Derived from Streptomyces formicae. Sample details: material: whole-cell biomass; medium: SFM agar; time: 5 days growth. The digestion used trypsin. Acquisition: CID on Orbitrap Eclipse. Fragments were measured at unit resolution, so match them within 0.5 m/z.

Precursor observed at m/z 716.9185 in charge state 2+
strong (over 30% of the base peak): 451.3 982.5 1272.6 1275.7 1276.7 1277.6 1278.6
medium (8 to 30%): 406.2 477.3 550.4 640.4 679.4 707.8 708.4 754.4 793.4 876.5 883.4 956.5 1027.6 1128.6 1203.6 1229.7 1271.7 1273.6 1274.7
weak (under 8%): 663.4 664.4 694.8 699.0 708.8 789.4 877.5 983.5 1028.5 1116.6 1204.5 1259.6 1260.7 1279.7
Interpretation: [TMTpro]-TAYNEVK[TMTpro]
Confidence in the match: 99%
Mods: a TMTpro tag on the N-terminus and a TMTpro tag on K7; Theoretical neutral mass: 1431.8219 Da; Precursor error: +0.4 ppm; Matched intensity: 36%; Protein's organism: Streptomyces formicae; Precursor neutral mass: 1431.822 Da
Ions assigned:
406.2  b1
451.3  y1
477.3  b2
550.4  y2
640.4  b3
679.4  y3
707.8  parent-H2O^2+
754.4  b4
793.4  y4
883.4  b5
956.5  y5
982.5  b6
983.5  b6 isotope
1027.6  y6
1028.5  y6 isotope